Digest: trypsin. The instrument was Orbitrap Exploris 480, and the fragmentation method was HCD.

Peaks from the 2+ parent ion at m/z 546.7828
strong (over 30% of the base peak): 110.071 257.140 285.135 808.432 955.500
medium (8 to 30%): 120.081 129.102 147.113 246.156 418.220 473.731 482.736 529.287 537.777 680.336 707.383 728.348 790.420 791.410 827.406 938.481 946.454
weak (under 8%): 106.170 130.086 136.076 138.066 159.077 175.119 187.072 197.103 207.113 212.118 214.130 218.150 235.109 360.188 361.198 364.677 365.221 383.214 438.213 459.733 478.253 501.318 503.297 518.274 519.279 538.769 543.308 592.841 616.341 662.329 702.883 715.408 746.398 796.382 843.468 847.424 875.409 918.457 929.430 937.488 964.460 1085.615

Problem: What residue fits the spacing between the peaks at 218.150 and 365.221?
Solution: Here the gap is 147.071, a match for phenylalanine (F) with its residue mass of 147.068.

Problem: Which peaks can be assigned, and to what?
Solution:
147.113,y1 +K
218.150,y2 +A
365.221,y3 +F
707.383,y6 +ARD
808.432,y7 +T
955.500,y8 +F
478.253,y8²⁺
285.135,b2 +HF
728.348,b6
364.677,b6²⁺
875.409,b7 +F
438.213,b7²⁺
946.454,b8 +A
473.731,b8²⁺
129.102,y1-H2O
130.086,y1-NH3
790.420,y7-H2O
791.410,y7-NH3
937.488,y8-H2O
938.481,y8-NH3
929.430,b8-NH3
257.140,a2
847.424,a7
918.457,a8
537.777,prec-H2O²⁺
110.071,Imm-H
120.081,Imm-F

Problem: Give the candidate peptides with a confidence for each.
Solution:
* HFTARDFAK [0.99]

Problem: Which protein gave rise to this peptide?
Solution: KpsF/GutQ family protein (Amuc_0523, B2UNZ1), residues 177 to 185.

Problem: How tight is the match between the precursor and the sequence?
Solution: Theoretical m/z 546.7829; mass error -0.2 ppm.

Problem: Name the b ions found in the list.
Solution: b2, b6, b7 and b8.

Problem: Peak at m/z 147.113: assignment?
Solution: Peak at m/z 147.113, assigned y1: the last residue (K), charge 1+.